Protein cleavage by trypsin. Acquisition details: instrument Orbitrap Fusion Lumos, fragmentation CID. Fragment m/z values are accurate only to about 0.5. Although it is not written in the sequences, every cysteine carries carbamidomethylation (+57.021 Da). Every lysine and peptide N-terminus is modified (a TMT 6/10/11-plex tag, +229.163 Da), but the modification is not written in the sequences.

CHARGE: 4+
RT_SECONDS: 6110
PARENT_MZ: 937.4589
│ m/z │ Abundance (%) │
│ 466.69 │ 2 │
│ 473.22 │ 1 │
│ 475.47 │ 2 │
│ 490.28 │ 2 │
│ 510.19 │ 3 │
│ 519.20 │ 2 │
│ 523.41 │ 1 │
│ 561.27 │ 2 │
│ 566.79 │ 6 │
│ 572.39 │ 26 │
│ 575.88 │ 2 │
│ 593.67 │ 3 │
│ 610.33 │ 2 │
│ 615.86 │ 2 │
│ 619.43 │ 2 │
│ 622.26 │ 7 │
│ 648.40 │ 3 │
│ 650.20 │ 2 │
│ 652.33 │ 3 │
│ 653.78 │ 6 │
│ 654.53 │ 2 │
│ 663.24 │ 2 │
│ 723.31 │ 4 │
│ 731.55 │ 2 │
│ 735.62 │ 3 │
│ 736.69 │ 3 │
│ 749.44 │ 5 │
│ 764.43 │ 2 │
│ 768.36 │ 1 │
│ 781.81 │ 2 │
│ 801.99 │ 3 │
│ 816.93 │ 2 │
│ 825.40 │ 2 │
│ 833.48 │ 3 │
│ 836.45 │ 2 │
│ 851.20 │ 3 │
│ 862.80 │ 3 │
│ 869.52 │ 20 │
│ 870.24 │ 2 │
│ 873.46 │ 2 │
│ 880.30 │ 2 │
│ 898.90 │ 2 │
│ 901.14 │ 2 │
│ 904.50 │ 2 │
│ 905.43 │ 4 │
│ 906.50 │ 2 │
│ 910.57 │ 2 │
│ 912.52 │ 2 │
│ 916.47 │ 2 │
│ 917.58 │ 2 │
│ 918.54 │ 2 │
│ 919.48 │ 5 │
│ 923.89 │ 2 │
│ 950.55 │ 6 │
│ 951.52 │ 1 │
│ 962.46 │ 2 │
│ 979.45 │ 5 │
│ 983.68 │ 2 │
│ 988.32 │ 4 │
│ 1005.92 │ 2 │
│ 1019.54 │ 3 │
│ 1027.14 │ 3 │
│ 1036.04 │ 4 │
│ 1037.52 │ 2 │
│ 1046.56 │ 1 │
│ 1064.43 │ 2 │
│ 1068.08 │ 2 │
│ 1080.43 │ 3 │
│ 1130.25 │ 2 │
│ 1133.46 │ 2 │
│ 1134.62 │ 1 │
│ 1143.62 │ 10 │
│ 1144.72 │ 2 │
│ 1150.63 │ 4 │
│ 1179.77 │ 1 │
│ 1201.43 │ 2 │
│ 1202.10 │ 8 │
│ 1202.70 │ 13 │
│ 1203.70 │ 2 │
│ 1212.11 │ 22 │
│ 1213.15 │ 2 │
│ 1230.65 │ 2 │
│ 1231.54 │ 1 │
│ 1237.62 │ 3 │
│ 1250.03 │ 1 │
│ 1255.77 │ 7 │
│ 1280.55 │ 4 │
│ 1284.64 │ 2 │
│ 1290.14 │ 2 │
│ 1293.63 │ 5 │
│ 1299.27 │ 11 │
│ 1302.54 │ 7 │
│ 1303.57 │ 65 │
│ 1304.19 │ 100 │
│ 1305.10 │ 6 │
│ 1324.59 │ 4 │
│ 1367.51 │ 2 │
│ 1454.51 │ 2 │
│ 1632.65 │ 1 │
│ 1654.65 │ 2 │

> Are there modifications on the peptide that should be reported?
Negative.

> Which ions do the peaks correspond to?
{"y2": 490.28, "y4": 648.40, "y5": 749.44, "y9": 1143.62, "y9 2+": 572.39, "y19 2+": 1027.14, "y23 2+": 1212.11, "y24 2+": 1255.77, "y25 2+": 1299.27, "b5": 764.43, "b7": 950.55, "b8": 1037.52, "b9": 1150.63, "b10": 1237.62, "b11": 1324.59, "b18 2+": 962.46, "b25 2+": 1302.54, "b6-H2O": 833.48, "b8-H2O": 1019.54, "b25-H2O 2+": 1293.63, "b7 13C": 951.52, "y9 13C": 1144.72}

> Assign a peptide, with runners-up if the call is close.
CSSVTSVSLSSPSDASAASSSTCASPPSLTSANK [high]